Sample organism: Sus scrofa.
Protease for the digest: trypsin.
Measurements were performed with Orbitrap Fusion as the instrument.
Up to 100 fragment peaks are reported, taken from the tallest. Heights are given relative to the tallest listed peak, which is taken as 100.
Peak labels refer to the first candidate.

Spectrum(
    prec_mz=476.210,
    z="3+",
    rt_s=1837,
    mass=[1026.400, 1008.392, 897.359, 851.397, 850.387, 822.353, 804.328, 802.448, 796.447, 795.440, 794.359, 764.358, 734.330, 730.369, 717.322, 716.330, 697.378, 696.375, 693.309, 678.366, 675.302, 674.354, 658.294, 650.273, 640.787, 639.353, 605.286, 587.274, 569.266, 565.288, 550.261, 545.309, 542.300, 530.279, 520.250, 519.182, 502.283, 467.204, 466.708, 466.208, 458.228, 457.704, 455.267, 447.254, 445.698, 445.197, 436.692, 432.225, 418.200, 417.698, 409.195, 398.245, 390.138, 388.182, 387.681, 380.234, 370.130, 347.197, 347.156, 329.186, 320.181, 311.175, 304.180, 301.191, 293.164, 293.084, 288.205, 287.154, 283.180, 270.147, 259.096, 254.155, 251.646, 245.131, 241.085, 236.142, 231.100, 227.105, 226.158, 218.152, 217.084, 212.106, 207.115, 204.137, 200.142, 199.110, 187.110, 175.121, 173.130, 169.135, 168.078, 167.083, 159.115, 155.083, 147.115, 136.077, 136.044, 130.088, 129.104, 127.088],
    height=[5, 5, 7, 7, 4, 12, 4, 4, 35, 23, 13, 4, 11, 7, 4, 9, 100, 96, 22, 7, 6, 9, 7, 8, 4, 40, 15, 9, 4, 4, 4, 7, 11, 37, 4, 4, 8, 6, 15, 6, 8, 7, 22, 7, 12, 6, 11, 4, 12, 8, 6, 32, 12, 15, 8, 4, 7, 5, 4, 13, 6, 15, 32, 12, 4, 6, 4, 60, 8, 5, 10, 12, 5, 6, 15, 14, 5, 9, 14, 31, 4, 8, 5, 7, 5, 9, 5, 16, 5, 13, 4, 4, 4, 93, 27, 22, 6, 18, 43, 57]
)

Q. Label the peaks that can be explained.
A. y_1-H2O = 129.104, y_1-NH3 = 130.088, y_1 = 147.115, y_2-H2O = 200.142, y_2 = 218.152, b_2-NH3 = 287.154, b_2 = 304.180, y_3-H2O = 329.186, b_5++ = 347.156, y_3 = 347.197, int. PEM(diox) = 390.138, y_4-H2O = 458.228, b_7-H2O++ = 467.204, a_4 = 502.283, int. PEM(diox)E = 519.182, b_4 = 530.279, y_5-H2O = 587.274, y_5 = 605.286, b_5-H2O = 675.302, b_5 = 693.309, y_6 = 734.330, a_6 = 794.359, b_6 = 822.353, y_7 = 897.359, y_8-H2O = 1008.392, y_8 = 1026.400

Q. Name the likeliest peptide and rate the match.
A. FRPEM(diox)EEEEAK
Reliability: 90%
Next best: none in contention

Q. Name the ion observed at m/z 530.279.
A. The annotation at m/z 530.279 is b_4, which stands for the first 4 residues (FRPE), charge 1+.

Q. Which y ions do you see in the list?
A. y1, y2, y3, y5, y6, y7 and y8.

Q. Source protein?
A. Proteasome subunit beta type-7 (PSMB7, A1XQU1), residues 185 to 195.